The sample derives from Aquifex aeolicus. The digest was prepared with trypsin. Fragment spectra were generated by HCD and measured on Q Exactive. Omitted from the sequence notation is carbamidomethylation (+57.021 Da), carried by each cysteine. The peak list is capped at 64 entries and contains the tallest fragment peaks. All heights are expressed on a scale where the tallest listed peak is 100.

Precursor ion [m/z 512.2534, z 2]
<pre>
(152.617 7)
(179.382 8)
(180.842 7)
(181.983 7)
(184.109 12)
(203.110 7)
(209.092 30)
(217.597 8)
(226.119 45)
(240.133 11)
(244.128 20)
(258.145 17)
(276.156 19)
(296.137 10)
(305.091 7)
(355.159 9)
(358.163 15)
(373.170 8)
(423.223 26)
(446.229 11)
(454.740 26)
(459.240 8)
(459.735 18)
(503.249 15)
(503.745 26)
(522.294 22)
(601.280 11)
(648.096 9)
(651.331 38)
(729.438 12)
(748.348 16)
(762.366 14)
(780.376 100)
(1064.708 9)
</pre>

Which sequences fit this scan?
DKEEVFEK
Certainty: 99%
Next best: none close

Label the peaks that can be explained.
y2 at 276.156; y3 at 423.223; y4 at 522.294; y5 at 651.331; y6 at 780.376; y7^2+ at 454.740; b2 at 244.128; b3 at 373.170; b5 at 601.280; b6 at 748.348; y2-H2O at 258.145; y6-H2O at 762.366; y7-NH3^2+ at 446.229; b2-H2O at 226.119; b3-H2O at 355.159; prec-H2O^2+ at 503.249; internal-EEV at 358.163

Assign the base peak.
m/z 780.376 is labelled y6, which refers to the last 6 residues (EEVFEK), charge 1+.

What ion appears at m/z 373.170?
That's b3 at m/z 373.170, in other words the first 3 residues (DKE), charge 1+.